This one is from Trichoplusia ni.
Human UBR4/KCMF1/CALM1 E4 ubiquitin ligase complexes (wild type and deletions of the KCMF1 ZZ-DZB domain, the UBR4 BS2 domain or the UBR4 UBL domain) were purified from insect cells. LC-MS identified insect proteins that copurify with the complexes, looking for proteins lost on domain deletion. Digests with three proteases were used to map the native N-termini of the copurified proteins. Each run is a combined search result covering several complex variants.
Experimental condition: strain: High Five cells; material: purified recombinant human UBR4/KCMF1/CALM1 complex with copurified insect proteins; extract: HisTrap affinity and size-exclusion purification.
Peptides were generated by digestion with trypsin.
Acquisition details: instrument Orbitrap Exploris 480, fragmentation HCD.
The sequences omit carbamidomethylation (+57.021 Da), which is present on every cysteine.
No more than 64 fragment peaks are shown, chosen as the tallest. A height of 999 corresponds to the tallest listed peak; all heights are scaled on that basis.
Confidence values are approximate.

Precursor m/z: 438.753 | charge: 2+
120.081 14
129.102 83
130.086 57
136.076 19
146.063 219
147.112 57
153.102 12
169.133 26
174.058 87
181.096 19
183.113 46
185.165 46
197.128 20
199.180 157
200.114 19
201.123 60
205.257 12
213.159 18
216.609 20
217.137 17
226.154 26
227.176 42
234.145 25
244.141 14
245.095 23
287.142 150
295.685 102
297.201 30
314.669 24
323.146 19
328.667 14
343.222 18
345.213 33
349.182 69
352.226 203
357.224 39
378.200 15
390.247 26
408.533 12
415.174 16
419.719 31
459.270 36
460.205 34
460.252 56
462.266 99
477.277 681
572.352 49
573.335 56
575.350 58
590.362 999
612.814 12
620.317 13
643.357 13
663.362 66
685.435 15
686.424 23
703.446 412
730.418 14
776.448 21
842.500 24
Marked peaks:
  129.102 y1-H2O
  130.086 y1-NH3
  146.063 a1
  147.112 y1
  174.058 b1
  183.113 int(IS-H2O)
  199.180 int(II-CO)
  201.123 int(IS)
  227.176 int(II)
  234.145 y2
  244.141 int(SR)
  287.142 b2
  295.685 y5 2+
  343.222 y6-H2O 2+
  352.226 y6 2+
  357.224 int(ISR)
  390.247 y3
  459.270 y4-H2O
  460.252 y4-NH3
  477.277 y4
  572.352 y5-H2O
  573.335 y5-NH3
  590.362 y5
  643.357 b5
  685.435 y6-H2O
  686.424 y6-NH3
  703.446 y6
Peptide call: [Acetyl]-MIISRSK
Conf.: confident, 99%
Share of listed intensity explained: 81% | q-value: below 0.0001 | Stretches of unproven order: none